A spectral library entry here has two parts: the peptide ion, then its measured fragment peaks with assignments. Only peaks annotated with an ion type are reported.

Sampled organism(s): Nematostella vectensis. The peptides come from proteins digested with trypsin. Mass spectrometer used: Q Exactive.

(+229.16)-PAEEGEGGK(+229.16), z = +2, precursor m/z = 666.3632
102.055 62 Imm-E
230.169 999 tag ion
370.264 58 a2
376.274 166 y1
398.258 134 b2
433.294 81 y2
490.317 228 y3
499.305 75 a3
527.301 200 b3
628.349 34 a4
656.344 154 b4
676.379 271 y5
713.365 45 b5
805.421 187 y6
814.410 45 a6
842.405 112 b6
899.430 40 b7
934.462 104 y7
956.446 29 b8
1005.499 98 y8
Assignment confidence: very strong

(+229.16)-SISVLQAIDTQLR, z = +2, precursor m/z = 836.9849
101.070 105 Imm-Q
158.090 91 y1-NH3
175.117 468 y1
230.167 939 tag ion
242.147 69 internal LQ
271.173 113 y2-NH3
289.203 127 a1
317.198 469 b1
402.286 148 a2
430.281 217 b2
499.298 61 b3-H2O
517.305 999 y4
588.385 107 a4
598.369 91 b4-H2O
616.379 361 b4
632.329 73 y5
729.461 249 b5
745.412 55 y6
816.446 133 y7
857.517 239 b6
928.556 237 b7
944.504 129 y8
1041.638 67 b8
1057.586 188 y9
1156.661 262 b9
1243.684 296 y11
1356.770 117 y12
Assignment confidence: very strong